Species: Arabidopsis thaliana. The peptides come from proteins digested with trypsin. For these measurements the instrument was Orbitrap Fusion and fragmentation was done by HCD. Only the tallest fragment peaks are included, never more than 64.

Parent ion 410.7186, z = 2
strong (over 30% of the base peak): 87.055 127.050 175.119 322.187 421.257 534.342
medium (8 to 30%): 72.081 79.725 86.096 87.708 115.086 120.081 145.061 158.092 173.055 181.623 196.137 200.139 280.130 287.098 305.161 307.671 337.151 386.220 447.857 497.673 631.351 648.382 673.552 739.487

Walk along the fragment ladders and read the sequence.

The precursor's neutral mass is 819.423 Da, given m/z 410.7186 and charge 2+.

For the y series, read from the C-terminus and start from water plus a proton (19.018):
y1 175.119: +156.101 = R
y2 322.187: +147.068 = F
y3 421.257: +99.070 = V
y4 534.342: +113.085 = L/I
y5 648.382: +114.040 = N
Remaining mass between the last y ion and MH+: 172.05 = a gap that could be D + G

Reading the b ions from the N-terminus, with a proton (1.007) as the start:
b2 173.055: +172.048 = a gap that could be D + G
b3 287.098: +114.043 = N

These singly charged ions give only part of the sequence: [gap 172.048]NLVFR. Read L as L or I.

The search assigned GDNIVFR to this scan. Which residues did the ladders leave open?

GD weighs 172.048, for the gap of 172.048.
Calculated mass 819.424 Da; observed 819.423 Da.

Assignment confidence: 0.99
Interpreted peaks: [(175.12, "y1"), (322.19, "y2"), (421.26, "y3"), (534.34, "y4"), (648.38, "y5"), (173.06, "b2"), (287.10, "b3"), (158.09, "y1-17"), (305.16, "y2-17"), (631.35, "y5-17"), (145.06, "a2"), (72.08, "imm(V)"), (86.10, "imm(L/I)"), (87.06, "imm(N)"), (120.08, "imm(F)")]